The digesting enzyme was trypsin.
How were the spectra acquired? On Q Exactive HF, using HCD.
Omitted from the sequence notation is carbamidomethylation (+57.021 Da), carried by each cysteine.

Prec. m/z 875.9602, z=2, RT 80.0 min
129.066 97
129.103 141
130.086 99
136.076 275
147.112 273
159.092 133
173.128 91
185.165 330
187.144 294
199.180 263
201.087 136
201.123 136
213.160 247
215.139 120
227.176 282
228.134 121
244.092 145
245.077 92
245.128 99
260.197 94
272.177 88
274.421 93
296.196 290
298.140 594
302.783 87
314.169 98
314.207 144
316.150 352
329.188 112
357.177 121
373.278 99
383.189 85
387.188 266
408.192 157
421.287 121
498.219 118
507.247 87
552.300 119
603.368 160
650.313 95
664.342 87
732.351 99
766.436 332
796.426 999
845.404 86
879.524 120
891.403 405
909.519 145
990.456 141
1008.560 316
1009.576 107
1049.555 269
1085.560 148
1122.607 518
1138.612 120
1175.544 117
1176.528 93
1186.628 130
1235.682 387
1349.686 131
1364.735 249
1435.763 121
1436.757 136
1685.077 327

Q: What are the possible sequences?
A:
1. DSLAEINELYTEIIK: near certain

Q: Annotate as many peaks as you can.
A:
  147.11 y1
  260.20 y2
  373.28 y3
  603.37 y5
  766.44 y6
  879.52 y7
  1008.56 y8
  1122.61 y9
  1235.68 y10
  1364.74 y11
  1435.76 y12
  316.15 b3
  387.19 b4
  129.10 y1-H2O
  130.09 y1-NH3
  298.14 b3-H2O
  498.22 b5-H2O
  314.17 internal-LAE
  357.18 internal-EIN
  507.25 internal-ELYT
  136.08 imm Y
  1436.76 y12 iso1

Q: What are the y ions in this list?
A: y1, y2, y3, y5, y6, y7, y8, y9, y10, y11 and y12.

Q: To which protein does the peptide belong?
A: Tripeptidyl-peptidase 2 (TppII, Q9V6K1), residues 1350 to 1364.